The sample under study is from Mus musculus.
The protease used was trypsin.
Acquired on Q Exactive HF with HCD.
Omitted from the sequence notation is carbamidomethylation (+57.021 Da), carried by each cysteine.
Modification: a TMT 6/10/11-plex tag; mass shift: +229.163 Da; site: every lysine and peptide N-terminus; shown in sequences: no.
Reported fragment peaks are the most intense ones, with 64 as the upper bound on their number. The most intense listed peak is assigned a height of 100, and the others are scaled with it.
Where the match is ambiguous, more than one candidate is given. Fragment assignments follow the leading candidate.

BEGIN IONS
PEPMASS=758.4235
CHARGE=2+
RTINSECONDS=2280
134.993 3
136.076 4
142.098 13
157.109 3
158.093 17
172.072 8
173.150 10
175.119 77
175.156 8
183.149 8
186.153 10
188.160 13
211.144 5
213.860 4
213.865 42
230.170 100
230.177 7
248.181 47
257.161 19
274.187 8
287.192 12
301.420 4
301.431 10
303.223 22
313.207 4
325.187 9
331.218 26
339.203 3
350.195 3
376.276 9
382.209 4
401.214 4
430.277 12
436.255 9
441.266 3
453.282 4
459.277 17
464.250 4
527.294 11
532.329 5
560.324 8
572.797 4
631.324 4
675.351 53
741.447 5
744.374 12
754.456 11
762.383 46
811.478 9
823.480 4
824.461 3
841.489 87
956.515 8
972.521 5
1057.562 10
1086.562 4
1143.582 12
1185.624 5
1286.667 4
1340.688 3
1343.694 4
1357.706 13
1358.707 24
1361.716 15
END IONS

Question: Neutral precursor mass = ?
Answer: (m/z − 1.00728) × 2 = 1514.832 Da.

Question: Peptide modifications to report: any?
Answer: No, nothing to report.

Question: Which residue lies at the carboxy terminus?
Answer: That is arginine (R).

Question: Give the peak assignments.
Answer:
ion	m/z
y1	175.119
y2	274.187
y4	430.277
y7	754.456
y8	841.489
y9	956.515
y10	1057.562
y11	1185.624
b1	331.218
b2	459.277
b3	560.324
b4	675.351
b5	762.383
b7	972.521
b8	1086.562
b9	1143.582
y1-H2O	157.109
y1-NH3	158.093
y2-NH3	257.161
y5-NH3	527.294
y8-H2O	823.480
y8-NH3	824.461
b2-H2O	441.266
b5-H2O	744.374
a1	303.223
a3	532.329
int. NG	172.072
int. PL-CO	183.149
int. PL	211.144
int. PLN	325.187
int. PLNG	382.209
tag ion	230.170

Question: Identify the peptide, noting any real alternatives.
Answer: TQTDSPLNGVVR, almost certain

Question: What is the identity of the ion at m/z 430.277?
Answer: The peak at m/z 430.277 is the ion y4, which here means the last 4 residues (GVVR), charge 1+.

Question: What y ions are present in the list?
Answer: y1, y2, y4, y7, y8, y9, y10 and y11.

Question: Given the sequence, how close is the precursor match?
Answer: The theoretical value, m/z 758.4201, yields a relative error of +4.5 ppm.

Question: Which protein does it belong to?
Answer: Vascular cell adhesion protein 1 (Vcam1, P29533), residues 349 to 360.